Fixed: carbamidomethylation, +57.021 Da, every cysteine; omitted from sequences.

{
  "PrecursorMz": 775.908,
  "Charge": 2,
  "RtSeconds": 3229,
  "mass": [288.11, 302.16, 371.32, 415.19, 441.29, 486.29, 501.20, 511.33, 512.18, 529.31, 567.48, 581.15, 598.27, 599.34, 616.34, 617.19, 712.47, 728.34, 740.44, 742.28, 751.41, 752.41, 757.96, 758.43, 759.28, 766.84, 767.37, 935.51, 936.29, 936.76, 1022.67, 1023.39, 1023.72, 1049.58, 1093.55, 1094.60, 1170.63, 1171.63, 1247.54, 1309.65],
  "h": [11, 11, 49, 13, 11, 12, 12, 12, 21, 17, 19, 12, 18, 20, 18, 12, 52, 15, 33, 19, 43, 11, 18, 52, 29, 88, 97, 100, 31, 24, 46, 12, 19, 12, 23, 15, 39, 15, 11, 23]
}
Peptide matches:
1) QLSEASPSPSPVPVR, 99%
PTMs: none
Molecular formula: C67H111N19O23
Backbone bonds with an ion: 7 of 14
Marked peaks:
* 935.51 = y9
* 767.37 = parent-H2O 2+
* 371.32 = y3
* 1022.67 = y10
* 751.41 = y7
* 1093.55 = y11
* 1309.65 = y13
* 512.18 = b5-NH3
* 599.34 = b6-NH3
* 567.48 = y5
* 616.34 = b6
* 598.27 = b6-H2O
* 529.31 = b5
* 1094.60 = y11 13C
* 511.33 = b5-H2O
* 501.20 = a5
* 441.29 = b4-NH3
* 752.41 = y7 13C

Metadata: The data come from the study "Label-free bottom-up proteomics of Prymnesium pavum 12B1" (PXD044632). Species of origin: Prymnesium parvum. Conditions of this sample: strain: 12B1; material: lyophilized cell pellet; extract: tryptic peptides (urea/SDS lysate). The sample was digested using trypsin. Setup: Orbitrap Fusion, CID. Expect fragment mass errors of up to 0.5 m/z.